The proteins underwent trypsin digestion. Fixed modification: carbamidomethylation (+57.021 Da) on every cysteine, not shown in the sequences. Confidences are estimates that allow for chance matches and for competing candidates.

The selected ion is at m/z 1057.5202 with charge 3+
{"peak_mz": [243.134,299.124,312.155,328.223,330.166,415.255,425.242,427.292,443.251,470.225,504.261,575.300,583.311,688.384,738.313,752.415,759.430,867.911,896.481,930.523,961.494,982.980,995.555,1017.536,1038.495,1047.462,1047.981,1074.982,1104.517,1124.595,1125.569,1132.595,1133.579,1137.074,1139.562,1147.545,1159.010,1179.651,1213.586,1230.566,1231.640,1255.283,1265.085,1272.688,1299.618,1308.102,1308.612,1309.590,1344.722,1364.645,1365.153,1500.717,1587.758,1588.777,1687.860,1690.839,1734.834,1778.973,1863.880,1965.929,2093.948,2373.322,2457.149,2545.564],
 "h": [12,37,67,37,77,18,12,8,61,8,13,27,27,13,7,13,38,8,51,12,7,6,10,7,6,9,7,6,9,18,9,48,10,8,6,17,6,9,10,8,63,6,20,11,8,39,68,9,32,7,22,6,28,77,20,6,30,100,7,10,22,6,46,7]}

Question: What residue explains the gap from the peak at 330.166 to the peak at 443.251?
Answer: Here the gap is 113.085, a match for leucine or isoleucine (L/I) with its residue mass of 113.084.

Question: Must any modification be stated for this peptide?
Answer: No, none.

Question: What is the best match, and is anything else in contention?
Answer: LSELLSAYSIETEFSNDFEVHALAELDK
How sure: 99%

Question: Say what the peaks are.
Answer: 243.134 = int EL | 312.155 = b3-H2O | 330.166 = b3 | 415.255 = a4 | 425.242 = b4-H2O | 443.251 = b4 | 504.261 = y4 | 575.300 = y5 | 688.384 = y6 | 759.430 = y7 | 867.911 = y15^2 | 896.481 = y8 | 982.980 = y17^2 | 995.555 = y9 | 1038.495 = y18-H2O^2 | 1124.595 = y10 | 1147.545 = y20^2 | 1299.618 = y23-NH3^2 | 1308.102 = y23^2 | 1308.612 = y23^2 13C | 1364.645 = y24^2 | 1500.717 = y13 | 1587.758 = y14 | 1734.834 = y15 | 1863.880 = y16 | 2093.948 = y18 | 2457.149 = y21
Another precursor seems to contribute: TILVVDEIVDSGNSLEAVLK, 2+, precursor 1057.58. Ions: 328.223 = b3 | 427.292 = b4 | 930.523 = y9 | 1687.860 = y16